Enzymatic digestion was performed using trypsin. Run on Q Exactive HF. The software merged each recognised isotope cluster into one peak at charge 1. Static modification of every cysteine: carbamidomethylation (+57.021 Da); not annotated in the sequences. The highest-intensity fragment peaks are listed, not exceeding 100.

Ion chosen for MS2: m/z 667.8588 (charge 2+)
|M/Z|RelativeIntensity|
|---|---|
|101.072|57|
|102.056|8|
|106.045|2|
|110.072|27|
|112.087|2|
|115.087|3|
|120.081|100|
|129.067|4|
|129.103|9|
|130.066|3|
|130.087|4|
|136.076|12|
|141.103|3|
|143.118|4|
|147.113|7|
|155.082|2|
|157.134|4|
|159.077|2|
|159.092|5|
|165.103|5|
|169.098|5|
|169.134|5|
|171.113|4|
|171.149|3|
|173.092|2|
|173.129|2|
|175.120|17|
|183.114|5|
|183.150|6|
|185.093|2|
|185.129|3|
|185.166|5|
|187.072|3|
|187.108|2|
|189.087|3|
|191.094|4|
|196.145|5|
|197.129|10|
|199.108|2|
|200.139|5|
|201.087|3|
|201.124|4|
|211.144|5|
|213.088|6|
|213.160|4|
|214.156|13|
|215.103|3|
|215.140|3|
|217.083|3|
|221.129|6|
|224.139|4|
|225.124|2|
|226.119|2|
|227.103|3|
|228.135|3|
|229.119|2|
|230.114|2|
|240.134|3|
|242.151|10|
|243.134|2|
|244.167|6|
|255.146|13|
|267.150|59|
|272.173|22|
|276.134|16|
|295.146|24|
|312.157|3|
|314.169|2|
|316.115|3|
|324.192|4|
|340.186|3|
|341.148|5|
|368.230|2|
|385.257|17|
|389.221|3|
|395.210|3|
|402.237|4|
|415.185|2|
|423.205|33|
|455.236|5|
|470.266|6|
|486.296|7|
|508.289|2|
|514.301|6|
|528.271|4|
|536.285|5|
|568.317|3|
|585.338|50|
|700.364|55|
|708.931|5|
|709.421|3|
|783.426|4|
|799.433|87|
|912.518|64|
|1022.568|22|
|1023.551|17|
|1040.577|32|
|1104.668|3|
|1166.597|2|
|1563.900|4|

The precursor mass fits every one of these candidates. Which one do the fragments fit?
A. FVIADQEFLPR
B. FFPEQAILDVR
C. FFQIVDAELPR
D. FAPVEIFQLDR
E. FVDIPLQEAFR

Pick C, FFQIVDAELPR. b and y ions that find a matching peak: 4 for A, 4 for B, 12 for C, 1 for D and 1 for E.

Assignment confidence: 0.99
Peak annotations: immonium F 120.08; y_7 799.43; y_8 912.52; a_2 267.15; immonium Q 101.07; y_6 700.36; y_5 585.34; b_3 423.21; y_9 1040.58; b_2 295.15; y_9-H2O 1022.57; y_2 272.17; y_1 175.12; y_3 385.26; y_9-NH3 1023.55; internal FQ 276.13; y_2-NH3 255.15; internal QI-CO 214.16; internal QI 242.15; immonium E 102.06; internal LP-CO 183.15; y_4 514.30; internal LP 211.14; b_4 536.29; internal IV-CO 185.17; internal IV 213.16; internal AE 201.09; a_3 395.21; internal VD 215.10; internal DAE 316.12; y_5-NH3 568.32; internal DA 187.07; internal ELP 340.19; internal FQI 389.22; internal EL-CO 215.14; internal EL 243.13; y_3-NH3 368.23; immonium R-NH3 112.09; internal VDAE 415.19; internal EL-H2O 225.12; internal AE-CO 173.09; internal AEL 314.17; internal VD-CO 187.11; internal DA-CO 159.08